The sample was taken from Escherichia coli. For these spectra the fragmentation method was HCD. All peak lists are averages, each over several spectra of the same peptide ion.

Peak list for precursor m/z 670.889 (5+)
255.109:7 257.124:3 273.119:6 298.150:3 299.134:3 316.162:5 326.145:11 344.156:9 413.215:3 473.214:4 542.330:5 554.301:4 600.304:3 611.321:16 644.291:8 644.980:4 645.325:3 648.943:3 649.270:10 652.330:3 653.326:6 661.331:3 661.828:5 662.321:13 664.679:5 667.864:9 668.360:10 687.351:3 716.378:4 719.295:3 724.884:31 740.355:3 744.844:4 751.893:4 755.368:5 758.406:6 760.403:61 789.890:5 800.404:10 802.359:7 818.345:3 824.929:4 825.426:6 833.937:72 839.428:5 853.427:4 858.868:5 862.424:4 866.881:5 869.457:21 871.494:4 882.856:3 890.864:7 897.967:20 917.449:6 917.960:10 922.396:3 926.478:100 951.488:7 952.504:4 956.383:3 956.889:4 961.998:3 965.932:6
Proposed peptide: MAEENKWTDN[Deamidated]AEPTEDSSDYHVTTSQHAR
Confidence: 30%
Other contenders: MAEEN[Deamidated]KWTDNAEPTEDSSDYHVTTSQHAR (confidence 25%); something else (confidence 45%)
Peak labels, assuming the first: 600.304 (y10^2); 644.291 (y17^3); 744.844 (y13^2); 800.404 (y7); 802.359 (y14^2); 866.881 (y15^2); 965.932 (y17^2)